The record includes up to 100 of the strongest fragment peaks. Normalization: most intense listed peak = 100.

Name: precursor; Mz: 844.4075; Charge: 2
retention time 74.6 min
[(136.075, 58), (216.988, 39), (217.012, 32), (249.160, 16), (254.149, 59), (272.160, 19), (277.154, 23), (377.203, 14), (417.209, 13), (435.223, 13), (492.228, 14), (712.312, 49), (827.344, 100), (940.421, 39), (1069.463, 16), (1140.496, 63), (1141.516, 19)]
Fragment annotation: 136.075 = imm(Y), 249.160 = int. IY-CO, 254.149 = b3-H2O, 272.160 = b3, 277.154 = int. IY, 377.203 = y3, 417.209 = b4-H2O, 435.223 = b4, 492.228 = y4, 712.312 = y6, 827.344 = y7, 940.421 = y8, 1069.463 = y9, 1140.496 = y10
Putative peptide: ASIYLAEIN(+0.98)GYDTEK (near certain)
Chemical formula: C75H114N16O28; Monoisotopic mass: 1686.7988 Da; Intensity explained: 85%; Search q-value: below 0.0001; Measured neutral mass: 1686.800 Da; Order not shown by the fragments: A1-I3, G10-Y11, T13-K15

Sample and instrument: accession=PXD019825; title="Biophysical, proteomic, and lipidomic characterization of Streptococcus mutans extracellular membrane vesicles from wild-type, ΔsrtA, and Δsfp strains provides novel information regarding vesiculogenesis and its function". The sample was obtained from Streptococcus mutans serotype C. Bligh and Dyer protein extraction, trypsin/Lys-C digestion, nanoLC on C18 with a 260 min gradient, Q Exactive HF Orbitrap, label-free, data-dependent acquisition. Sample details: material: cytoplasmic membrane; medium: Terleckyj defined medium; genotype: sfp deletion. Enzyme: trypsin. Spectrometer: Q Exactive HF.